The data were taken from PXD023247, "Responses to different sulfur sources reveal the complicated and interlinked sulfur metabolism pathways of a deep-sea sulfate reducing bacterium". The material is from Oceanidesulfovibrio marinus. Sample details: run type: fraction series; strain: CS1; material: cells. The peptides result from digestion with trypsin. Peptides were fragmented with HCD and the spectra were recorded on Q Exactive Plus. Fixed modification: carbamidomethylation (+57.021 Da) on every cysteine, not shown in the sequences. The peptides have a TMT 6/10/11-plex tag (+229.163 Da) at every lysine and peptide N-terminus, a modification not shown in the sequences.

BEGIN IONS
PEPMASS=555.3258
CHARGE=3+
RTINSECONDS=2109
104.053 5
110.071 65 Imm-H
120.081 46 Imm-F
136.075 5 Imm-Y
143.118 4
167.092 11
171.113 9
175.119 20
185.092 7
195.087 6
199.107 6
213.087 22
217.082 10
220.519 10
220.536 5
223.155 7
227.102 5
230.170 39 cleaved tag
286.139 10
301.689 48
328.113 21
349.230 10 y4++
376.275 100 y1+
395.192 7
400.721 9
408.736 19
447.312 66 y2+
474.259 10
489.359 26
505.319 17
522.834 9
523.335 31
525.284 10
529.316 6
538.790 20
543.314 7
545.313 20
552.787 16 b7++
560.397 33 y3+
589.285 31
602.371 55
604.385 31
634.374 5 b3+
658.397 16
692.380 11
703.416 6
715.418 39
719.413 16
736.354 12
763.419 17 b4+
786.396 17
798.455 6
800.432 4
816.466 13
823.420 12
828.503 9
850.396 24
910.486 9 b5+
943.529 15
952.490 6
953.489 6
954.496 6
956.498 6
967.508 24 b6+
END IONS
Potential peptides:
* YIQEFGHIAK	almost certain, 99%
Modified residues: only the fixed ones; Formula: C73[13C]8H124N16[15N]2O19; Monoisotopic mass: 1662.9499 Da; Precursor mass error: +3.4 ppm; Intensity explained: 37%; Precursor neutral mass: 1662.956 Da; Order not shown by the fragments: Y1-Q3